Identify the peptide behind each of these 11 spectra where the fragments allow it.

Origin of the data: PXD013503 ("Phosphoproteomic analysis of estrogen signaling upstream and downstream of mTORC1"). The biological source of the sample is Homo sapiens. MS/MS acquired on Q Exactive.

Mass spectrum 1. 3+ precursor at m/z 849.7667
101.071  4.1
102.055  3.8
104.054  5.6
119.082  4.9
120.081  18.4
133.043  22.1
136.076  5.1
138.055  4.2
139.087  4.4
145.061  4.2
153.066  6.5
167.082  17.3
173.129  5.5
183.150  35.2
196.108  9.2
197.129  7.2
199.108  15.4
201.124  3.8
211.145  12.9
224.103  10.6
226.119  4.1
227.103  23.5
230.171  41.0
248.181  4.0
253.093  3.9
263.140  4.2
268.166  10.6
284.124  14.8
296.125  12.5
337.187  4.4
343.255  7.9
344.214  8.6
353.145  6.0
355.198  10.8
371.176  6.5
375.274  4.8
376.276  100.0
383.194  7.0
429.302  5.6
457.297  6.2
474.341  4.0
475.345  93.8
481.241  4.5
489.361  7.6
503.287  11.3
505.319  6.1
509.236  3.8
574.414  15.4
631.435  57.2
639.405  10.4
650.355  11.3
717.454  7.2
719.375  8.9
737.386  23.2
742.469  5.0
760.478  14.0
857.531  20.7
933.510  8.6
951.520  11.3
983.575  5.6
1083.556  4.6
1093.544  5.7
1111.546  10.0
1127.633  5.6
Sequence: unknown

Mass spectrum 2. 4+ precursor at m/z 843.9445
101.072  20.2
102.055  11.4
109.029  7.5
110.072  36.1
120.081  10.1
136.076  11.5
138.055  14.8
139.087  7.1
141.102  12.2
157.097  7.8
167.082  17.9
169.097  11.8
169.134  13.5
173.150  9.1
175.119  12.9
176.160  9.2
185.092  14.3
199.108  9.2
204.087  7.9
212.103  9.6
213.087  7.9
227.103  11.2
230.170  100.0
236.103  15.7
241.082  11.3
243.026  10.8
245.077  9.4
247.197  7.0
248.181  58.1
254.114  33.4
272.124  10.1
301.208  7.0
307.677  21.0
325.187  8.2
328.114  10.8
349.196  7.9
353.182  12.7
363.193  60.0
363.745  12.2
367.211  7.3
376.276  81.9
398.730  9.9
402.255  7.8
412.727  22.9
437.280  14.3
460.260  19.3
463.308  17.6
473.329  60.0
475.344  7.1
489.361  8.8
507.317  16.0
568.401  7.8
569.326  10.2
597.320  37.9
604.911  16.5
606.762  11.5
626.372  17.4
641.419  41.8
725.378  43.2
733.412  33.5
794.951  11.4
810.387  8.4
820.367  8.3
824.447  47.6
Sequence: no reliable match

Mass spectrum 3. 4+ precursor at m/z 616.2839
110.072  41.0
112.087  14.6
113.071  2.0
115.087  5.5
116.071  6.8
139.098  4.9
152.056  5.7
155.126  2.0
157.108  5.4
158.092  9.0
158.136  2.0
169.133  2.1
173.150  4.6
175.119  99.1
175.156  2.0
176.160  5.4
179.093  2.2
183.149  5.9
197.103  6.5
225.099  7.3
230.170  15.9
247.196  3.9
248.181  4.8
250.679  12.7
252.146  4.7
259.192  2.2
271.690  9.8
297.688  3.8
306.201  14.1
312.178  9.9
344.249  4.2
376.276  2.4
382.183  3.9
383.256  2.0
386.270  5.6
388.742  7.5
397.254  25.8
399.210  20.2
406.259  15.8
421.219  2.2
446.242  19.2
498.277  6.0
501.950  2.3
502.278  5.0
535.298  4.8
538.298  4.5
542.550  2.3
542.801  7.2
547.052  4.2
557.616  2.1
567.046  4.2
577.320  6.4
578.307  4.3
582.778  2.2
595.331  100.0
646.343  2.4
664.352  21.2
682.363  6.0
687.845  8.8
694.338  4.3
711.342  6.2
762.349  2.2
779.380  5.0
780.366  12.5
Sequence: (tmt)-RRS(ph)LS(ph)PLGGRDDS(ph)PVSHR as its M+1 isotope (0.99)
Modifications: a TMT 6/10/11-plex tag on the N-terminus, phosphorylation on S3, phosphorylation on S5 and phosphorylation on S13
Elemental formula: C89[13C]4H161N33[15N]O38P3
Assignments: 110.072 immonium H, 112.087 immonium R-NH3, 157.108 y(1)-H2O+, 158.092 y(1)-NH3+, 175.119 y(1)+, 197.103 internal-SH-CO, 225.099 internal-SH, 230.170 intact tag, 271.690 b(2)++, 306.201 b(3)-H3PO4++, 312.178 y(2)+, 382.183 y(3)-NH3+, 386.270 b(1)+, 399.210 y(3)+, 421.219 internal-PVSH, 446.242 b(5)-H3PO4++, 498.277 y(4)+, 577.320 y(5)-H2O+, 578.307 y(5)-NH3+, 582.778 y(11)-H3PO4++, 595.331 y(5)+, 664.352 y(6)-H3PO4+, 687.845 y(13)-H3PO4++, 779.380 y(7)-H3PO4+

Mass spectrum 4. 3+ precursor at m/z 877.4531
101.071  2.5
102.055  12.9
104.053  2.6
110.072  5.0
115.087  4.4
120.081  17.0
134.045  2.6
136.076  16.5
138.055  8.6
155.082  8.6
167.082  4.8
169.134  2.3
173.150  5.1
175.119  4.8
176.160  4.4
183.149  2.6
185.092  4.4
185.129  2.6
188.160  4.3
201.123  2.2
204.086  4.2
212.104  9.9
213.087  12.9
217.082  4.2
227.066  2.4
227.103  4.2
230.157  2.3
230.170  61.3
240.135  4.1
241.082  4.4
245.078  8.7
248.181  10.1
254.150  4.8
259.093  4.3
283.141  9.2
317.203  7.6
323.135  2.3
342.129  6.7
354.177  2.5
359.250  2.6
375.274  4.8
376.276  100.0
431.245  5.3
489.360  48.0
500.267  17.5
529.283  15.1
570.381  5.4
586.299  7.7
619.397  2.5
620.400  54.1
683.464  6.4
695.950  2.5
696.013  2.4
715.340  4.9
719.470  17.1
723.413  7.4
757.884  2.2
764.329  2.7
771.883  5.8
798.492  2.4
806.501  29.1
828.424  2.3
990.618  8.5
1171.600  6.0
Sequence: (tmt)-SNS(ph)GRELTDEEILASVMIK(tmt) (0.75); or (tmt)-SNSGRELT(ph)DEEILASVMIK(tmt) (0.25)
The doubt is over which residue is modified.
Assignments under the best match: 102.055 immonium E, 104.053 immonium M, 185.129 internal-LA, 217.082 internal-TD, 227.066 internal-DE-H2O, 230.170 intact tag, 241.082 internal-EE-H2O, 245.078 internal-DE, 259.093 internal-EE, 317.203 b(1)+, 359.250 y(1)-NH3+, 376.276 y(1)+, 431.245 b(2)+, 489.360 y(2)+, 500.267 b(3)-H3PO4+, 586.299 b(9)-H3PO4++, 620.400 y(3)+, 715.340 b(11)-H3PO4++, 719.470 y(4)+, 764.329 b(11)++, 771.883 b(12)-H3PO4++, 806.501 y(5)+, 828.424 b(13)-H3PO4++, 990.618 y(7)+, 1171.600 b(9)-H3PO4+

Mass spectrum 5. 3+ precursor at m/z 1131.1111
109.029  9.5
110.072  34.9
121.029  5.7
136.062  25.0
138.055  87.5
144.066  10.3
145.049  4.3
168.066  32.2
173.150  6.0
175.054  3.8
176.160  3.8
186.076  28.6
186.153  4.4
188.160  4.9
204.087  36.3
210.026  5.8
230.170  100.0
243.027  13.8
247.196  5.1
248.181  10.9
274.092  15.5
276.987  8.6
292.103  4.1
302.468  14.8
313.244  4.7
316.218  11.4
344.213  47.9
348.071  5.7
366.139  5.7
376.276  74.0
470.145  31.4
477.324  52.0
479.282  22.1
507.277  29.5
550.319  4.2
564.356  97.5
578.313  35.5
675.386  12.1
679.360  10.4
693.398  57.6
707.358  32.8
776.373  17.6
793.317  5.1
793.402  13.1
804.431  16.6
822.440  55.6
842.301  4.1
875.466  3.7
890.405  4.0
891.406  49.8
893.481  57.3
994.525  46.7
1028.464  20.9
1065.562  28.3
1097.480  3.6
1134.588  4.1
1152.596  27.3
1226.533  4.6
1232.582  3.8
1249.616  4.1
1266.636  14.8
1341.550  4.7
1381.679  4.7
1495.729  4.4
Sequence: (tmt)-NYAES(ph)DHS(ph)EDEDNDNNSATAEESTK(tmt) as its M+1 isotope (0.90); or (tmt)-NYAES(ph)DHS(ph)EDEDNDN(deam)NSATAEESTK(tmt) (0.05)
Deamidation and a 13C precursor both add about 1 Da.
Modifications: a TMT 6/10/11-plex tag on the N-terminus, phosphorylation on S5, phosphorylation on S8 and a TMT 6/10/11-plex tag on K25
Elemental formula: C123[13C]8H200N34[15N]2O65P2
Assignments under the best match: 110.072 immonium H, 230.170 intact tag, 316.218 a(1)+, 344.213 b(1)+, 376.276 y(1)+, 477.324 y(2)+, 479.282 a(2)+, 507.277 b(2)+, 550.319 a(3)+, 564.356 y(3)+, 578.313 b(3)+, 675.386 y(4)-H2O+, 679.360 a(4)+, 693.398 y(4)+, 707.358 b(4)+, 776.373 b(5)-H3PO4+, 804.431 y(5)-H2O+, 822.440 y(5)+, 842.301 b(12)-H3PO4++, 875.466 y(6)-H2O+, 891.406 b(6)-H3PO4+, 893.481 y(6)+, 994.525 y(7)+, 1028.464 b(7)-H3PO4+, 1065.562 y(8)+, 1134.588 y(9)-H2O+, 1152.596 y(9)+, 1249.616 y(10)-NH3+, 1266.636 y(10)+

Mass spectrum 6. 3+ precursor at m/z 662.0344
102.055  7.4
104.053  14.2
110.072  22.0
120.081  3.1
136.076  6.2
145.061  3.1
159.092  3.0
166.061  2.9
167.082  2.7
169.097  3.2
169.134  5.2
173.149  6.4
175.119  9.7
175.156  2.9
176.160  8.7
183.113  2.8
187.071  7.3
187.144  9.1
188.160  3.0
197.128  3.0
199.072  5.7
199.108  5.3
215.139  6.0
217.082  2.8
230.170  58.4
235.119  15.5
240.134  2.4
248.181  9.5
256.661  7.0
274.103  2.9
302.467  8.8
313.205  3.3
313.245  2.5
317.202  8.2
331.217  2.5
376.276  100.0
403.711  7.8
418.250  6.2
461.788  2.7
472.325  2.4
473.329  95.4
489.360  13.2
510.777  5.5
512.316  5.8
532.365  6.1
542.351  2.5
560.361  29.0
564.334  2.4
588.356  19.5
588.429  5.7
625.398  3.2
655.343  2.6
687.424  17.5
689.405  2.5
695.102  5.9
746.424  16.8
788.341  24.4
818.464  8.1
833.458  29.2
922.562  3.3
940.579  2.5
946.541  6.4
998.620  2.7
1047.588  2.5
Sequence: (tmt)-RGS(ph)LTLTISGESPK(tmt) (0.95)
Modifications: a TMT 6/10/11-plex tag on the N-terminus, phosphorylation on S3 and a TMT 6/10/11-plex tag on K14
Elemental formula: C77[13C]8H149N20[15N]2O29P
Precursor mass error: +0.3 ppm
Assignments: 102.055 immonium E, 145.061 internal-SG, 187.071 internal-GE, 187.144 internal-LT-CO, 197.128 internal-LT-H2O, 199.072 internal-ES-H2O, 215.139 internal-LT, 217.082 internal-ES, 230.170 intact tag, 256.661 b(3)-H3PO4++, 274.103 internal-SGE, 313.205 b(4)-H3PO4++, 376.276 y(1)+, 403.711 b(5)-H2O++, 473.329 y(2)+, 510.777 b(7)-H2O++, 512.316 b(3)-H3PO4+, 542.351 y(3)-H2O+, 560.361 y(3)+, 625.398 b(4)-H3PO4+, 689.405 y(4)+, 746.424 y(5)+, 833.458 y(6)+, 940.579 b(7)-H3PO4+, 946.541 y(7)+, 1047.588 y(8)+

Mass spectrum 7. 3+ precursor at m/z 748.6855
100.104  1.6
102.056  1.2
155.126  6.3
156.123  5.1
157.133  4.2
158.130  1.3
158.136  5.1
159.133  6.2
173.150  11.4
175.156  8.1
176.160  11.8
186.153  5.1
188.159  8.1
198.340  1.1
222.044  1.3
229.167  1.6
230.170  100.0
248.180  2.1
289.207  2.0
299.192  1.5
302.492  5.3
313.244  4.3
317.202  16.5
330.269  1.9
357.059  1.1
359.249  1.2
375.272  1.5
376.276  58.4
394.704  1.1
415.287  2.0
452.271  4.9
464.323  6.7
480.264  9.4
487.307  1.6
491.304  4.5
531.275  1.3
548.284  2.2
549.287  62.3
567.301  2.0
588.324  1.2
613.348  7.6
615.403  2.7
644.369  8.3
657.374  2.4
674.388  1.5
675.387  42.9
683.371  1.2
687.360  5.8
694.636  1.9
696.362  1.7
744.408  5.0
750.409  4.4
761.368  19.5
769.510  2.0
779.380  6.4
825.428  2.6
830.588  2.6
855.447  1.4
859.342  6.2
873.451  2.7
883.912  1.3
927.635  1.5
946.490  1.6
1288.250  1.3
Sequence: (tmt)-SYS(ph)PDGK(tmt)ES(ph)PSDK(tmt) (0.98)
Modifications: a TMT 6/10/11-plex tag on the N-terminus, phosphorylation on S3, a TMT 6/10/11-plex tag on K7, phosphorylation on S9 and a TMT 6/10/11-plex tag on K13
Elemental formula: C82[13C]12H151N18[15N]3O37P2
Precursor mass error: -1.0 ppm
Assignments: 102.056 immonium E, 230.170 intact tag, 289.207 a(1)+, 317.202 b(1)+, 359.249 y(1)-NH3+, 376.276 y(1)+, 415.287 internal-GK(tmt), 452.271 a(2)+, 480.264 b(2)+, 487.307 internal-K(tmt)E, 491.304 y(2)+, 549.287 b(3)-H3PO4+, 588.324 b(7)-H3PO4++, 644.369 y(8)-H3PO4++, 657.374 y(4)-H2O+, 675.387 y(4)+, 744.408 y(5)-H3PO4+, 750.409 y(10)-H3PO4++, 761.368 b(5)-H3PO4+, 859.342 b(5)+, 873.451 y(6)-H3PO4+

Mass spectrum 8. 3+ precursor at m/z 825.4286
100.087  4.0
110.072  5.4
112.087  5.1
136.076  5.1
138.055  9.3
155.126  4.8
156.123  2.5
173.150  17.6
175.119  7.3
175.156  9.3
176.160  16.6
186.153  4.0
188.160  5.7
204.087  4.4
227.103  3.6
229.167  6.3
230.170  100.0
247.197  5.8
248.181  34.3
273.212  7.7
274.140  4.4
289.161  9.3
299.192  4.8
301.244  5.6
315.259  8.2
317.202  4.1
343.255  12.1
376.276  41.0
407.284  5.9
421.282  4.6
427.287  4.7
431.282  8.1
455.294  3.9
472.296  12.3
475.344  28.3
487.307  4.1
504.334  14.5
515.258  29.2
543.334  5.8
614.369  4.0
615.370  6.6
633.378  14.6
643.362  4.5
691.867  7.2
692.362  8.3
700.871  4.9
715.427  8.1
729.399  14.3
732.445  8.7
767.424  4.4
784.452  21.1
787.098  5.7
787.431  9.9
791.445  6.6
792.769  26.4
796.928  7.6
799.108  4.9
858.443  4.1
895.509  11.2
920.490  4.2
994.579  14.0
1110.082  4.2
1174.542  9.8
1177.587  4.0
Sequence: (tmt)-SRIES(ph)PERTDVYVEQK(tmt) (0.98)
Modifications: a TMT 6/10/11-plex tag on the N-terminus, phosphorylation on S5 and a TMT 6/10/11-plex tag on K16
Elemental formula: C98[13C]8H175N26[15N]2O37P
Precursor mass error: +0.8 ppm
Assignments: 112.087 immonium R-NH3, 136.076 immonium Y, 230.170 intact tag, 317.202 b(1)+, 376.276 y(1)+, 455.294 b(2)-H2O+, 487.307 y(2)-NH3+, 504.334 y(2)+, 615.370 y(3)-H2O+, 633.378 y(3)+, 691.867 b(10)-H3PO4++, 692.362 b(10)-H3PO4++ isotope, 715.427 b(4)+, 732.445 y(4)+, 784.452 b(5)-H3PO4+, 792.769 precursor-H3PO4+++, 796.928 y(11)++, 895.509 y(5)+, 994.579 y(6)+

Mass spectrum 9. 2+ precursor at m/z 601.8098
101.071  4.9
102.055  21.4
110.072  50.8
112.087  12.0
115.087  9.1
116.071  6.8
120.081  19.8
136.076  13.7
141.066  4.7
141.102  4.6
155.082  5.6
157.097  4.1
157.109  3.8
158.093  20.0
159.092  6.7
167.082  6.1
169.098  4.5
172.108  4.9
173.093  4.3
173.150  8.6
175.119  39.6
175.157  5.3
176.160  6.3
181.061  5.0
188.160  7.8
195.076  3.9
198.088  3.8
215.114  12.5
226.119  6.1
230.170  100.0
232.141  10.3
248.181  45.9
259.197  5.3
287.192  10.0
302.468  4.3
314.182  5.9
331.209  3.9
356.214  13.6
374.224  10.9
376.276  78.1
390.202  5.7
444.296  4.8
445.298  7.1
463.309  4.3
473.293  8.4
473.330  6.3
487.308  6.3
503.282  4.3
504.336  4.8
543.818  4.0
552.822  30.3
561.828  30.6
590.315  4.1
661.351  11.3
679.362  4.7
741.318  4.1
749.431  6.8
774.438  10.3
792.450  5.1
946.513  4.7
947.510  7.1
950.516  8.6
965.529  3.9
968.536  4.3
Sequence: (tmt)-GS(ph)FSALVGR (0.95)
Modifications: a TMT 6/10/11-plex tag on the N-terminus and phosphorylation on S2
Elemental formula: C47[13C]4H85N13[15N]O17P
Precursor mass error: -0.7 ppm
Assignments: 112.087 immonium R-NH3, 120.081 immonium F, 157.109 y(1)-H2O+, 158.093 y(1)-NH3+, 175.119 y(1)+, 215.114 y(2)-NH3+, 230.170 intact tag, 232.141 y(2)+, 259.197 a(1)+, 287.192 b(1)+, 314.182 y(3)-NH3+, 331.209 y(3)+, 356.214 b(2)-H3PO4+, 444.296 y(4)+, 503.282 b(3)-H3PO4+, 552.822 precursor-H3PO4++, 590.315 b(4)-H3PO4+, 661.351 b(5)-H3PO4+, 741.318 b(5)-H2O+, 749.431 y(7)+, 774.438 b(6)-H3PO4+

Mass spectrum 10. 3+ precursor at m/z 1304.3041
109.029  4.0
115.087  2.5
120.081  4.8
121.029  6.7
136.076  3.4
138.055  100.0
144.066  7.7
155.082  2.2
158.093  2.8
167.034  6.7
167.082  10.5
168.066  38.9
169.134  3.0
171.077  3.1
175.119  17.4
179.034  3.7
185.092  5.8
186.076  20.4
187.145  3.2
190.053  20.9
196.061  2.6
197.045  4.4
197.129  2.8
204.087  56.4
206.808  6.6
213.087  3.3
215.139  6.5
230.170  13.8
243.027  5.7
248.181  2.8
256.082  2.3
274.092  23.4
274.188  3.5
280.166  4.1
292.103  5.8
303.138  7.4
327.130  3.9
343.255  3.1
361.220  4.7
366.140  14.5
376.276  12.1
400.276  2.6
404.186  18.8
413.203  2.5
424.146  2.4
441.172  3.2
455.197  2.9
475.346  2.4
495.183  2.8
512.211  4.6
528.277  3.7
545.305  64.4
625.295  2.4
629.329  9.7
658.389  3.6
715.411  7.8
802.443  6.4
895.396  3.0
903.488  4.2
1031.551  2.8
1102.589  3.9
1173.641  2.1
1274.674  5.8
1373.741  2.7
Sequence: unidentified

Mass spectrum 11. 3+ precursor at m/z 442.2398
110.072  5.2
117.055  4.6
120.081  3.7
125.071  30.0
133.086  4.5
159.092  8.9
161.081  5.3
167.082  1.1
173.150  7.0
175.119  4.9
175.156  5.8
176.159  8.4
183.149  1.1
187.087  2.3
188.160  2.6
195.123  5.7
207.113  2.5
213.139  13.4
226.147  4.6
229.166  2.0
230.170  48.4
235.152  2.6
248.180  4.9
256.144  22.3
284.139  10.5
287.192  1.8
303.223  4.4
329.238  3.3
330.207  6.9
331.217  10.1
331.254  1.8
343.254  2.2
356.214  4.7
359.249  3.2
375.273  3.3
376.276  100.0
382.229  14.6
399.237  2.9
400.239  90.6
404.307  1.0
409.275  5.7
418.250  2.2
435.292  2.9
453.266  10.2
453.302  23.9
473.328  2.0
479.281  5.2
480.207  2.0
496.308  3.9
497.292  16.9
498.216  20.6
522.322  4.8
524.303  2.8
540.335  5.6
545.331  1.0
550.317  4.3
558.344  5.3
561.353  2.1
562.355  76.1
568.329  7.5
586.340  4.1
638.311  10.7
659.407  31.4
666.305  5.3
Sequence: (tmt)-TS(ph)PAPWK(tmt) (0.98)
Modifications: a TMT 6/10/11-plex tag on the N-terminus, phosphorylation on S2 and a TMT 6/10/11-plex tag on K7
Elemental formula: C53[13C]8H96N11[15N]2O17P
Precursor mass error: -1.4 ppm
Assignments: 159.092 immonium W, 230.170 intact tag, 256.144 internal-PW-CO, 284.139 internal-PW, 303.223 a(1)+, 330.207 y(3)++, 331.217 b(1)+, 359.249 y(1)-NH3+, 376.276 y(1)+, 400.239 b(2)-H3PO4+, 480.207 b(2)-H2O+, 497.292 b(3)-H3PO4+, 498.216 b(2)+, 545.331 y(2)-NH3+, 562.355 y(2)+, 568.329 b(4)-H3PO4+, 638.311 a(4)+, 659.407 y(3)+, 666.305 b(4)+